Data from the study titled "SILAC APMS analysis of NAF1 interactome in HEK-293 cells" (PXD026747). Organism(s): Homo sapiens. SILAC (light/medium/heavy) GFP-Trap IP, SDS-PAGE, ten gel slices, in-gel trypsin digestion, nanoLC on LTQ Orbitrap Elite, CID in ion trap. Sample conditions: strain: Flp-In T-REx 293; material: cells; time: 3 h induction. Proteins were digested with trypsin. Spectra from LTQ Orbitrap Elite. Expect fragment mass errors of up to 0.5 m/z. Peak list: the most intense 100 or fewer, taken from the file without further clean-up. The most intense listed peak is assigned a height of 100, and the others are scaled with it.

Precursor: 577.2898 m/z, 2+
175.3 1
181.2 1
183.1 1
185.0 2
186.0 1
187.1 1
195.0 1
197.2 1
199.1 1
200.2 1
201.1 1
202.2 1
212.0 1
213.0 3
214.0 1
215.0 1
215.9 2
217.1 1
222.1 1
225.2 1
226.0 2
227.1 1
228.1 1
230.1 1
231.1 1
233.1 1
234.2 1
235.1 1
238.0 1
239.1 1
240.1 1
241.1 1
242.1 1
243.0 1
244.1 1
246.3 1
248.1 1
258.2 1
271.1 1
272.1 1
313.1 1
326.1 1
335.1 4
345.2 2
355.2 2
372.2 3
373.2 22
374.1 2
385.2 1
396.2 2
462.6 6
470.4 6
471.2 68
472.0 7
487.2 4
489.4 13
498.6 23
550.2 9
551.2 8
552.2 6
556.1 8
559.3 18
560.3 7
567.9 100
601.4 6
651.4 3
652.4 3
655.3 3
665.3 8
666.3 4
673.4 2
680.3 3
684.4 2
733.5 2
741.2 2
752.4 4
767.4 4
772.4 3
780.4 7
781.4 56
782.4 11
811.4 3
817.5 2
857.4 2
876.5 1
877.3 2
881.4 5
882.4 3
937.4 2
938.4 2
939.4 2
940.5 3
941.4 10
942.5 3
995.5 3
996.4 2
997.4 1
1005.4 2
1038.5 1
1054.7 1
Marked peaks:
684.4: y(6)
781.4: y(7) +P
941.4: y(8) +C[Carbamidomethyl]
471.2: y(8)^2
213.0: b(2) +VL
373.2: b(3) +C[Carbamidomethyl]
470.4: b(4) +P
567.9: precursor-H2O^2
374.1: b(3) 13C
782.4: y(7) 13C
942.5: y(8) 13C
Candidates, best first: {"VLC[Carbamidomethyl]PSNSSQR[Label:13C(6)]": "near certain, 98%"}
Theoretical neutral mass: 1152.5653 Da | Share of listed intensity explained: 54% | Bond coverage: 3 of 9 | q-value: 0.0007 | From protein: Aurora kinase A (AURKA, O14965) | Position in protein: 47-56 | Order not shown by the fragments: V1-L2, S5-R10